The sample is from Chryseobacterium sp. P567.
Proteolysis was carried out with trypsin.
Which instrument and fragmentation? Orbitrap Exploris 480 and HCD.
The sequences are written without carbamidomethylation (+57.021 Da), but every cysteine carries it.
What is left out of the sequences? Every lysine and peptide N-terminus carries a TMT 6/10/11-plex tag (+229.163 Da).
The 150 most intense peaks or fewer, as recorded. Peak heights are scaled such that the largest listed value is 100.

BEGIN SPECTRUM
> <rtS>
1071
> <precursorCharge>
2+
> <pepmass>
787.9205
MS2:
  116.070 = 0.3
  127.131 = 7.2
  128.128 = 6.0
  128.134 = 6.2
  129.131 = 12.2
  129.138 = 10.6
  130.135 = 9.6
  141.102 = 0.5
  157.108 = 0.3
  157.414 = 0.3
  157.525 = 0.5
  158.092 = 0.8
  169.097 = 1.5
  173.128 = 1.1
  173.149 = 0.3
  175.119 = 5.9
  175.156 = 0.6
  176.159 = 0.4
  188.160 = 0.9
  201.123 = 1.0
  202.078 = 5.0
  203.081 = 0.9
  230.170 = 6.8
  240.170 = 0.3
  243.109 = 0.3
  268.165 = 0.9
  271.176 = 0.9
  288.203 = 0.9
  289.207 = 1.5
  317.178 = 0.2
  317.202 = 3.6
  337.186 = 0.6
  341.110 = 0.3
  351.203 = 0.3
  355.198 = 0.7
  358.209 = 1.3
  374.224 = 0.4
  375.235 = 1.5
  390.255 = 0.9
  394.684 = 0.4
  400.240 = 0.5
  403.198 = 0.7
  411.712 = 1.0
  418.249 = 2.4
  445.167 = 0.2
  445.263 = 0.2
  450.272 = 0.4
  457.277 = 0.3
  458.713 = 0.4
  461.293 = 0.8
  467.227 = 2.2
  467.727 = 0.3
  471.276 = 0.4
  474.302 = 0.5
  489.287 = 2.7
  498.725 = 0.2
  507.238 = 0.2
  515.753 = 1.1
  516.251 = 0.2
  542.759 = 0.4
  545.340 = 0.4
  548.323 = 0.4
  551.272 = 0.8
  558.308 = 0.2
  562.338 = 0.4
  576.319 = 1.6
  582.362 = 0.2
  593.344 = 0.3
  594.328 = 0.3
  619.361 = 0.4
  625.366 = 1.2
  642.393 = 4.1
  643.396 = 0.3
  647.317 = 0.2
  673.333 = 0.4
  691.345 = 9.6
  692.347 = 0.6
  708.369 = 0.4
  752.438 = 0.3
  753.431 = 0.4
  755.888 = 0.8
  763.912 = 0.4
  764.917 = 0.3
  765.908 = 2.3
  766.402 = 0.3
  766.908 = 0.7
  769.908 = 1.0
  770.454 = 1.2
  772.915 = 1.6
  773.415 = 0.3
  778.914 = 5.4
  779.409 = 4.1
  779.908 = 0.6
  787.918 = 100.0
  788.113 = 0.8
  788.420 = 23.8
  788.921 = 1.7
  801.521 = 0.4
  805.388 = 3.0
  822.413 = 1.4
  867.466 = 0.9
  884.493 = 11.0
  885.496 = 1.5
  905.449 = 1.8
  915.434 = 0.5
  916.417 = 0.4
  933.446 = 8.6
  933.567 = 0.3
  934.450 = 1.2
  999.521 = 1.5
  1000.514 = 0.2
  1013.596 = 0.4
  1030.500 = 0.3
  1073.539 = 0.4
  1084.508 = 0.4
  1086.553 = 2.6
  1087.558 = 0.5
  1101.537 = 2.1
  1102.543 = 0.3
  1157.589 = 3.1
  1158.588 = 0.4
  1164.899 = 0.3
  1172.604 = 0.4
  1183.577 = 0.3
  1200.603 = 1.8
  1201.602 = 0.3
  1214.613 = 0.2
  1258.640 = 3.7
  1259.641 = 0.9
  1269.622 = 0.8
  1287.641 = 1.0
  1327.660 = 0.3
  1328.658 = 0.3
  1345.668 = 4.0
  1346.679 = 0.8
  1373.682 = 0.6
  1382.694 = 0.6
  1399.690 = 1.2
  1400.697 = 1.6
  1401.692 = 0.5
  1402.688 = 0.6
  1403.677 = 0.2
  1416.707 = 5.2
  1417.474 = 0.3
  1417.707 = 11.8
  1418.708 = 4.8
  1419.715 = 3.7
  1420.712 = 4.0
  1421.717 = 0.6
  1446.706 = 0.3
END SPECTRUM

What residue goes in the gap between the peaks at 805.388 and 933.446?
The distance between the peaks is 128.058, which fits the residue mass of glutamine (Q), 128.059.

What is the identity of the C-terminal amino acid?
Arginine (R)

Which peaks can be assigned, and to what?
y(1) +R (175.119) | y(2) +I (288.203) | y(3) +S (375.235) | y(4) +V (474.302) | y(5) +A (545.340) | y(6) +P (642.393) | y(7) +Q (770.454) | y(8) +N (884.493) | y(9) +D (999.521) | y(10) +S (1086.553) | y(11) +A (1157.589) | y(12) +T (1258.640) | b(1) +S (317.202) | b(2) +T (418.249) | b(3) +A (489.287) | b(4) +S (576.319) | b(5) +D (691.345) | b(6) +N (805.388) | b(7) +Q (933.446) | b(8) +P (1030.500) | b(9) +A (1101.537) | b(10) +V (1200.603) | b(11) +S (1287.641) | y(1)-H2O (157.108) | y(1)-NH3 (158.092) | y(2)-NH3 (271.176) | y(3)-NH3 (358.209) | y(4)-NH3 (457.277) | y(6)-NH3 (625.366) | y(7)-H2O (752.438) | y(7)-NH3 (753.431) | y(8)-NH3 (867.466) | b(2)-H2O (400.240) | b(3)-H2O (471.276) | b(4)-H2O (558.308) | b(5)-H2O (673.333) | b(7)-H2O (915.434) | b(7)-NH3 (916.417) | b(9)-NH3 (1084.508) | b(10)-NH3 (1183.577) | b(11)-H2O (1269.622) | a(1) (289.207) | a(2) (390.255) | a(3) (461.293) | a(4) (548.323) | a(7) (905.449) | a(9) (1073.539) | a(10) (1172.604) | a(11) (1259.641) | p-H2O(2+) (778.914) | p(2+) (787.918) | int(PA-CO) (141.102) | int(PA) (169.097) | int(SI-CO) (173.128) | int(SI) (201.123) | int(NQ) (243.109) | int(PAV) (268.165) | int(PAVS) (355.198) | int(SDNQ) (445.167) | whole tag (230.170) | tag reporter (127.131) | tag reporter (128.128) | tag reporter (128.134) | tag reporter (129.131) | tag reporter (129.138) | tag reporter (130.135) | y(6) iso1 (643.396) | b(5) iso1 (692.347) | p-H2O(2+) iso1 (779.409) | p-H2O(2+) iso2 (779.908) | p(2+) iso1 (788.420) | p(2+) iso2 (788.921) | y(8) iso1 (885.496) | b(7) iso1 (934.450) | y(10) iso1 (1087.558) | b(9) iso1 (1102.543) | y(11) iso1 (1158.588) | b(10) iso1 (1201.602)

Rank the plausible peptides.
STASDNQPAVSIR, very high

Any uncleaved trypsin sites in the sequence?
Count: 0.

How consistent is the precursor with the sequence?
Theoretical m/z 787.9204; mass error +0.1 ppm.

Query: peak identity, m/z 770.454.
The peak at m/z 770.454 belongs to y(7), i.e. the last 7 residues (QPAVSIR), charge 1+.

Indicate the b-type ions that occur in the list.
b1, b2, b3, b4, b5, b6, b7, b8, b9, b10 and b11.